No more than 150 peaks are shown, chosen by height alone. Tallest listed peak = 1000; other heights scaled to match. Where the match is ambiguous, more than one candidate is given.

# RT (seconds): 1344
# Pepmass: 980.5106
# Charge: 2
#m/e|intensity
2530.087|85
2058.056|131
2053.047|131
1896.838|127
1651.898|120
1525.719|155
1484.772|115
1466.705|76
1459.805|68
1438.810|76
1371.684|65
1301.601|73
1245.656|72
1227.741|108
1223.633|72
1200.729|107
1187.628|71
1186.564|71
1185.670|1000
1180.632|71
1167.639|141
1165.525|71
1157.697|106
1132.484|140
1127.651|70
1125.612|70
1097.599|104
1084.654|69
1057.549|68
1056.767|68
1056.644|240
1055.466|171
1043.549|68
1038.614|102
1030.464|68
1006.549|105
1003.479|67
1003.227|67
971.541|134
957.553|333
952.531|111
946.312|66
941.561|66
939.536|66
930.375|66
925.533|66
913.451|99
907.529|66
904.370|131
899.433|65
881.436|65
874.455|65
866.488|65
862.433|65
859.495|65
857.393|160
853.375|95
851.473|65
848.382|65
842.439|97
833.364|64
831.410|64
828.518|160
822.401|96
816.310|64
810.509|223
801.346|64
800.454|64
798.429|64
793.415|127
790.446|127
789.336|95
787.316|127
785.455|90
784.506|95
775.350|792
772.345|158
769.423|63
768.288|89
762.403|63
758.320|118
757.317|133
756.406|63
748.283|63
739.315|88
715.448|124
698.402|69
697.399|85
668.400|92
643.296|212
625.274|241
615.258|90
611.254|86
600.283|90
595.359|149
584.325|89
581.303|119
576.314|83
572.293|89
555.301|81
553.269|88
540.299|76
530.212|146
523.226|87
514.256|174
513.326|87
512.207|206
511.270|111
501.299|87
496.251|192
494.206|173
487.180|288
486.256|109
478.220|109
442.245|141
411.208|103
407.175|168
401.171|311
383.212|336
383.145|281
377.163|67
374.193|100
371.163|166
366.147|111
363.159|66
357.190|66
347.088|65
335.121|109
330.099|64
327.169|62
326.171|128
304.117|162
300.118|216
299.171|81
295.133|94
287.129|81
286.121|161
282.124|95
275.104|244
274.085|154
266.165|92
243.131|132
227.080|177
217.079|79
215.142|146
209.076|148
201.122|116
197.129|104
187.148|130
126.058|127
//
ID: LTGKTITLEVEPSDTIEN
How sure: firm
Modified residues: none
Chemical formula: C84H142N20O33
Theoretical neutral mass: 1959.0048 Da
Backbone bonds with an ion: 9 of 17
Observed mass: 1959.007 Da
Order taken from the database: L1-T2, G3-T5, I6-T7, P12-D14, I16-N18
Assignments:
y7	775.350
y8	904.370
y10	1132.484
b2	215.142
b5	501.299
b7	715.448
b8	828.518
b9	957.553
b10	1056.644
b11	1185.670
b14	1484.772
b15++	793.415
b2-H2O	197.129
b8-H2O	810.509
b9-H2O	939.536
b10-H2O	1038.614
b11-H2O	1167.639
b11-H2O++	584.325
internal-PSD	300.118
internal-VEP	326.171
internal-PSDTIE	643.296

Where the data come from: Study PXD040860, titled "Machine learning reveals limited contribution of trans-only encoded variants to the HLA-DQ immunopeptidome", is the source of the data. The analysed material came from Homo sapiens. Sample details: run type: fraction series; strain: IHW09052; material: HLA-homozygous B lymphoblastoid cells; medium: RPMI with 15% fetal bovine serum and sodium pyruvate; extract: HLA-DQ-bound peptides (SPVL3 antibody affinity eluate); fraction: RP-HPLC fraction 21. Protease digestion: not performed. The mass spectrometer used for acquisition was TripleTOF 5600.